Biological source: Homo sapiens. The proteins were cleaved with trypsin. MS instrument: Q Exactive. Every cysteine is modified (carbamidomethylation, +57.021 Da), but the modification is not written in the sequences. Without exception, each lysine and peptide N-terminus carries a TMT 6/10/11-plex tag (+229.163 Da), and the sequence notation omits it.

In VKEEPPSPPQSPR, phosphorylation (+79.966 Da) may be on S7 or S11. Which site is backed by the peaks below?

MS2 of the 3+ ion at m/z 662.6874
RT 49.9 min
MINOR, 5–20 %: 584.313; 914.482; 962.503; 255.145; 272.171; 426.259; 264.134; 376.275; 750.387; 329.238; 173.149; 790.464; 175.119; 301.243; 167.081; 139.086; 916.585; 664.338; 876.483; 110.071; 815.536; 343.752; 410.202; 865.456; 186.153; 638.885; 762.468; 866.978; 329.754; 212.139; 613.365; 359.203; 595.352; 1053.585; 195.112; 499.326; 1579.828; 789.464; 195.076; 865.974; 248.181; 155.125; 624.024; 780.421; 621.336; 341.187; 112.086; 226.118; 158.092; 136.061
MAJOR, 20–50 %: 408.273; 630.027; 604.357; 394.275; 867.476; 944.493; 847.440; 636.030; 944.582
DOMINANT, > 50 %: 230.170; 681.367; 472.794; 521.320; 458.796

Take y3 at 359.203, y5 at 584.313 and y6 at 681.367: this evidence fits S7 and not S11. The modification sits at S7, so the peptide is VKEEPPS[Phospho]PPQSPR.

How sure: 0.99
Labelled peaks:
ion	m/z
y1	175.119
y2	272.171
y3	359.203
y5	584.313
y6	681.367
y6++	341.187
b1	329.238
b2++	343.752
b3	815.536
b3++	408.273
b4	944.582
b4++	472.794
b5++	521.320
y1-NH3	158.092
y2-NH3	255.145
y6-NH3	664.338
y8-H3PO4	847.440
y9-H3PO4	944.493
y12-H3PO4++	780.421
b7-H3PO4++	604.357
a1	301.243
a4	916.585
parent-H3PO4+++	630.027
int(PP)	195.112
int(PQ)	226.118
int(PPQS)	410.202
immonium R-NH3	112.086
cleaved tag	230.170